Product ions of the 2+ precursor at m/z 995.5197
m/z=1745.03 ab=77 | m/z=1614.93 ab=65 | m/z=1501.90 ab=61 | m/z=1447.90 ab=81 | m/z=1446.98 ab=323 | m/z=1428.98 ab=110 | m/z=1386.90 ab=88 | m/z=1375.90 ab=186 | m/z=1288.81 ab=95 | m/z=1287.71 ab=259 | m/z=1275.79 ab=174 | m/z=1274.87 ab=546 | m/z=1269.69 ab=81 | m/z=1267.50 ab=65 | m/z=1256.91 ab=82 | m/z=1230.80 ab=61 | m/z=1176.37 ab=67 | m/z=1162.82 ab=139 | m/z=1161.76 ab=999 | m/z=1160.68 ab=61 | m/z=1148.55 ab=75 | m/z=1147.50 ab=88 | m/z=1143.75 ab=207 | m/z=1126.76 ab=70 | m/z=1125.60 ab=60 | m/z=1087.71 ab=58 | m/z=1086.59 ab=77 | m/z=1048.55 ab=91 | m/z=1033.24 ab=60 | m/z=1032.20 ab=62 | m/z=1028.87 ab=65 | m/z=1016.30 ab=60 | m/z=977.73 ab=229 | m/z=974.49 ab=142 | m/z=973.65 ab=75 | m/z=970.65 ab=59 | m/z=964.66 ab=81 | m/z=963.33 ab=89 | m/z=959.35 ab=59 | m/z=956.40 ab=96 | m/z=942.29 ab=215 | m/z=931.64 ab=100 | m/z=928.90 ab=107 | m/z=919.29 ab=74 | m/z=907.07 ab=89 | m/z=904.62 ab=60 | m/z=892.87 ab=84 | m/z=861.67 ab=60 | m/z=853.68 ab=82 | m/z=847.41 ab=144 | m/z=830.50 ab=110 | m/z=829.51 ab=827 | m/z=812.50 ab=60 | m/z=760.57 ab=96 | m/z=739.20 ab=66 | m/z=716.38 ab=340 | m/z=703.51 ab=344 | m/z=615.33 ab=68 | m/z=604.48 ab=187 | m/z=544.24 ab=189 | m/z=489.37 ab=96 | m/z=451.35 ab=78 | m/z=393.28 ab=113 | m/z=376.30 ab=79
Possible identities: {"(tmtpro)-ALDVGSGSGILTAC(triox)FAR": "probable"}
Calculated mass: 1989.0162 Da | Precursor mass error: +4.4 ppm | Intensity explained: 72% | Bonds covered: 13 of 16 | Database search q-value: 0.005 | Protein match: Protein-L-isoaspartate(D-aspartate) O-methyltransferase (PCMT1, P22061) | Species: Homo sapiens | Order not fixed by the main ion series: S6-G7, S8-G9, A16-R17
Annotated peaks:
- y3, 393.28
- y4, 544.24
- y5, 615.33
- y6, 716.38
- y7, 829.51
- y10, 1086.59
- y12, 1230.80
- y13, 1287.71
- y14, 1386.90
- y15, 1501.90
- y16, 1614.93
- b2, 489.37
- b3, 604.48
- b4, 703.51
- b5, 760.57
- b7, 904.62
- b9, 1048.55
- b10, 1161.76
- b11, 1274.87
- b12, 1375.90
- b13, 1446.98
- b15, 1745.03
- y7-NH3, 812.50
- y11-H2O, 1125.60
- y11-NH3, 1126.76
- y13-H2O, 1269.69
- b8-H2O, 973.65
- b11-H2O, 1256.91
- b13-H2O, 1428.98
- b10-H2O or y11, 1143.75
- y7 isotope, 830.50
- y10 isotope, 1087.71
- b10 isotope, 1162.82
- b11 isotope, 1275.79
- y13 isotope, 1288.81
- b13 isotope, 1447.90

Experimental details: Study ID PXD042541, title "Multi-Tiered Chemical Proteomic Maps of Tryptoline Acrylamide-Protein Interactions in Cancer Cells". The material is from Homo sapiens. Recorded for this sample: strain: Ramos; material: cells. The enzyme used for digestion was trypsin. Which fragmentation method? CID. The fragment scans are low resolution (about ±0.5 m/z).